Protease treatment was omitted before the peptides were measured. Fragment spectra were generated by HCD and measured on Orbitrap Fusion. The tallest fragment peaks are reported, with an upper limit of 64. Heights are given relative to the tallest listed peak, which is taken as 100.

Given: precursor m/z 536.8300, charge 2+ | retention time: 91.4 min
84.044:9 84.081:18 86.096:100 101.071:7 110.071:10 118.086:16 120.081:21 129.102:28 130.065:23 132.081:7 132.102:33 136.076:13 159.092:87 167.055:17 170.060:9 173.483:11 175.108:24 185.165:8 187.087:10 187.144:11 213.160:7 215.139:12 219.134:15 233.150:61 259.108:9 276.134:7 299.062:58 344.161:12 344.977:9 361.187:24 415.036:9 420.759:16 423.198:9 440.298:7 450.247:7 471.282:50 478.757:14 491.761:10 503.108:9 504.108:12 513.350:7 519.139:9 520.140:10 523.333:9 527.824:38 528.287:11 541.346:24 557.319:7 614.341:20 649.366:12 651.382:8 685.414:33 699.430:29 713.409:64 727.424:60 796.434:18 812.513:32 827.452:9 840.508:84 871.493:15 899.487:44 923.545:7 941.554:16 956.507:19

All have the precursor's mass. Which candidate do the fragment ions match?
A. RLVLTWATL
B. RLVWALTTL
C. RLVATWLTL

The answer is C. Matched b and y ions stand at 6 for A, 6 for B and 9 for C.

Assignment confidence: 99%
Marked peaks: imm. L/I 86.096 | imm. W 159.092 | b7 840.508 | y2 233.150 | b6 727.424 | b8^2 471.282 | p-H2O^2 527.824 | y1 132.102 | a7 812.513 | a6 699.430 | b5 541.346 | b8 941.554 | b7^2 420.759 | y2-H2O 215.139 | b5-H2O 523.333 | int(LV-CO) 185.165 | a5 513.350 | int(LV) 213.160 | b4 440.298 | b8-H2O 923.545
Probably co-isolated: RTWLGVWGV [z=2] - y1 118.086 | y2 175.108 | y3 361.187 | b4 557.319 | b5 614.341 | b6 713.409 | b7 899.487 | b8 956.507